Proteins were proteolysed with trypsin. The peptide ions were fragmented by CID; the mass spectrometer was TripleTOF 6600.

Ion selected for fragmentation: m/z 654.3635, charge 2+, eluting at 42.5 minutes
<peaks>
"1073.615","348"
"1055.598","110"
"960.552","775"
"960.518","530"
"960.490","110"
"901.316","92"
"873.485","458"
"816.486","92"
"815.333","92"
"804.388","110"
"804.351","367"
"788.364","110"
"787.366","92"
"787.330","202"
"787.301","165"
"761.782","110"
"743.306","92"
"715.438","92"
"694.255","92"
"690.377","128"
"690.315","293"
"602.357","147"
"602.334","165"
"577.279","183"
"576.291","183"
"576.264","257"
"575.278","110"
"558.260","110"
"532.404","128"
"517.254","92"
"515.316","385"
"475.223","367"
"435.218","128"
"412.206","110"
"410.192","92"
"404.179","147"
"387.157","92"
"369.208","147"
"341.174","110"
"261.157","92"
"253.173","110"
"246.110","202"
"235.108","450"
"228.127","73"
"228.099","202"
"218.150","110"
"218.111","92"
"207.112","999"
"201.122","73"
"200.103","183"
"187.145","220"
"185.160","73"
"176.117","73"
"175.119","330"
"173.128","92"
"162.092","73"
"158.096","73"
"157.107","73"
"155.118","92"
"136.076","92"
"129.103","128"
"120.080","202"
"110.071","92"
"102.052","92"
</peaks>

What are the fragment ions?
imm F at 120.08; y1-H2O at 129.10; y2-NH3 at 201.12; a2 at 207.11; y2 at 218.15; SGT-H2O internal at 228.10; b2 at 235.11; SGT internal at 246.11; b4 at 435.22; y5 at 515.32; b6-H2O at 575.28; y12-NH3 2+ at 602.33; y6 at 602.36; y7 at 715.44; y8 at 816.49; y10 at 960.55; y11-H2O at 1055.60; y11 at 1073.62

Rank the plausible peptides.
SFLSGTISPSLAK, 99%

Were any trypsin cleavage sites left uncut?
It has none.

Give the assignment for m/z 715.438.
The annotation at m/z 715.438 is y7, which stands for the last 7 residues (ISPSLAK), charge 1+.